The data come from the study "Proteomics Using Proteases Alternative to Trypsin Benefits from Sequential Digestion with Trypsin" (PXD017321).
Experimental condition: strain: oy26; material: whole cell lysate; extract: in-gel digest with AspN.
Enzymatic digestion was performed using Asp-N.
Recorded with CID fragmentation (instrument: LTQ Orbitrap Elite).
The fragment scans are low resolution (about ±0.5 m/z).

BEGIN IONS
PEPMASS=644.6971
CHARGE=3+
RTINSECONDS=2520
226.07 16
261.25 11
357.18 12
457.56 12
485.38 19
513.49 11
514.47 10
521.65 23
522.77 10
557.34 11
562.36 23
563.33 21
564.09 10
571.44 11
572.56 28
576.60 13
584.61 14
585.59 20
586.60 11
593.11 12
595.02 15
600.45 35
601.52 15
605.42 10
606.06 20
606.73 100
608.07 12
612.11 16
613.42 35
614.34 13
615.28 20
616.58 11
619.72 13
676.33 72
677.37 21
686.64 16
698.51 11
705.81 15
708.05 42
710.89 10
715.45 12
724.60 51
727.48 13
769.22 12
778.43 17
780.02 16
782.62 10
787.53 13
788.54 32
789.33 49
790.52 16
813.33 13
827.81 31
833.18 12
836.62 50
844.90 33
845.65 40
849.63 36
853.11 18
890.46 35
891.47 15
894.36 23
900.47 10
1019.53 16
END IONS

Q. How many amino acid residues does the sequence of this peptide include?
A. Residue count: 17.

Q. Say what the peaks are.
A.
- y2, 261.25
- y5, 562.36
- y6, 676.33
- y7, 789.33
- y8, 890.46
- y9, 1019.53
- y13++, 724.60
- y14++, 788.54
- y15++, 844.90
- y16+++, 606.73
- b3, 357.18
- b4, 485.38
- b5, 613.42
- b10++, 572.56
- b15++, 836.62
- b2-H2O, 226.07
- b8++ or b12+++, 457.56
- b5 iso1, 614.34
- y6 iso1, 677.37
- y7 iso1, 790.52
- y8 iso1, 891.47

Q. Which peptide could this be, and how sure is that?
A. DKLKKQATETINTTVNK, probability 99%

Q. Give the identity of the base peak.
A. The peak at m/z 606.73 comes from y16+++, that is, the last 16 residues (KLKKQATETINTTVNK), charge 3+.

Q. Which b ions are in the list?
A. b3, b4, b5, b10 and b15.

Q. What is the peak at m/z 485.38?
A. Ion b4 is the peak at m/z 485.38: the first 4 residues (DKLK), charge 1+.